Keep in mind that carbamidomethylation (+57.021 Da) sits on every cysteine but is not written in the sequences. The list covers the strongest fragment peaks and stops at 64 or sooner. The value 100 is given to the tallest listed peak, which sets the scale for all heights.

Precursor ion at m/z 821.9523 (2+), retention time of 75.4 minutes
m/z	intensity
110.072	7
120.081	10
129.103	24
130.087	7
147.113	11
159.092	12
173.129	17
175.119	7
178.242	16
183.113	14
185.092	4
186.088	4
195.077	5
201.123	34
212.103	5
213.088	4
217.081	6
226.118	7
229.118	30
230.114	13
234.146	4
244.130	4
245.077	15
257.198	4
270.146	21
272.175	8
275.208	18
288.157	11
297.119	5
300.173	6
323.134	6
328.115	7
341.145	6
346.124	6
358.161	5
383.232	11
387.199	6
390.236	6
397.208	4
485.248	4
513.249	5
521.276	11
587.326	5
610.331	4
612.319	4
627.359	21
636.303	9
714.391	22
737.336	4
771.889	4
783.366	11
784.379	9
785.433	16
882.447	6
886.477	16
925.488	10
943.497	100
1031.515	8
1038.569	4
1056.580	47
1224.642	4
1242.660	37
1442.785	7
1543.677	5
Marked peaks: y1 +R 175.119 | y6 627.359 | y7 +S 714.391 | y8 +A 785.433 | y9 +T 886.477 | y10 +G 943.497 | y11 +L 1056.580 | y12 +W 1242.660 | y14 +SI 1442.785 | b2 +TV 201.123 | b3 +S 288.157 | b5 +IW 587.326 | y6-NH3 610.331 | y10-H2O 925.488 | y11-H2O 1038.569 | y12-H2O 1224.642 | b2-H2O 183.113 | b3-H2O 270.146 | b4-H2O 383.232 | a2 173.129 | internal SP 185.092 | internal GQ 186.088 | internal GTA-H2O 212.103 | internal PAG 226.118 | internal GTA 230.114 | internal IW-CO 272.175 | internal IW 300.173 | immonium W 159.092
Best match: TVSIWLGTASPAGQVR, near certain
Modified residues: none
Calculated mass: 1641.8839 Da
Explained intensity: 62%
Backbone bonds with an ion: 10 of 15
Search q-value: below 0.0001
Precursor neutral mass: 1641.890 Da
Order not shown by the fragments: T1-V2, P11-V15

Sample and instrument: Organism(s): Moorella thermoacetica ATCC 39073. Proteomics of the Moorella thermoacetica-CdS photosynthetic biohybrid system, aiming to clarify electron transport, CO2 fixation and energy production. Recorded for this sample: strain: ATCC 39073. Protein cleavage by trypsin. Data were collected with HCD fragmentation on Orbitrap Fusion Lumos.